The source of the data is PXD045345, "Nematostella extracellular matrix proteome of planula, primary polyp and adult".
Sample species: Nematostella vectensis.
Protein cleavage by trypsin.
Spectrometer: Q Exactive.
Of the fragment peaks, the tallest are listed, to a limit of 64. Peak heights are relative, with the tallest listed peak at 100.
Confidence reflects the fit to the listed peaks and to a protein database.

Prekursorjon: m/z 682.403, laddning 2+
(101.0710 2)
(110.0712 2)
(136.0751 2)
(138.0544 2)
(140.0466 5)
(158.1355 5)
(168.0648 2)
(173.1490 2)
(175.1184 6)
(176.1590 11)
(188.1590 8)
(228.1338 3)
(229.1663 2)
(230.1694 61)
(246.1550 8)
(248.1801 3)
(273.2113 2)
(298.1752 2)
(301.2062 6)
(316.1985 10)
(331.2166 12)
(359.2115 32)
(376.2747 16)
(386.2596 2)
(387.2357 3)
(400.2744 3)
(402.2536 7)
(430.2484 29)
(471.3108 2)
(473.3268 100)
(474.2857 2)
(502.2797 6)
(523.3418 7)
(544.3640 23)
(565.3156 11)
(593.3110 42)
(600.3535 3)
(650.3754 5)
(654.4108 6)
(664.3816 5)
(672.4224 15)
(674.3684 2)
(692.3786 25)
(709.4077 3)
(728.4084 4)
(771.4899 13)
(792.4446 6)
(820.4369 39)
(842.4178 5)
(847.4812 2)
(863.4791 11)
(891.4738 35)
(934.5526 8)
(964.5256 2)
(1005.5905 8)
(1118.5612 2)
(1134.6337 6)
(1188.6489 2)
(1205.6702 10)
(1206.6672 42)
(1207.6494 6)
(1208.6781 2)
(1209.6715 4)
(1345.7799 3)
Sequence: [TMT6plex]-EAYVQAPK[TMT6plex] [very high, 99%]
PTMs: a TMT 6/10/11-plex tag on the N-terminus and a TMT 6/10/11-plex tag on K8; Chemical formula: C57[13C]8H104N12[15N]2O17; Protein match: Uncharacterized protein (NEMVEDRAFT_v1g197490, A7RI76); Residues: 609-616; Taxon: Nematostella vectensis; Measured neutral mass: 1362.791 Da
Assigned peaks:
mz,ion
101.0710,Imm-Q
136.0751,Imm-Y
228.1338,internal VQ
230.1694,intact tag
331.2166,a1
359.2115,b1
376.2747,y1
402.2536,a2
430.2484,b2
473.3268,y2
544.3640,y3
565.3156,a3
593.3110,b3
654.4108,y4-18
664.3816,a4
672.4224,y4
674.3684,b4-18
692.3786,b4
771.4899,y5
792.4446,a5
820.4369,b5
863.4791,a6
891.4738,b6
934.5526,y6
1005.5905,y7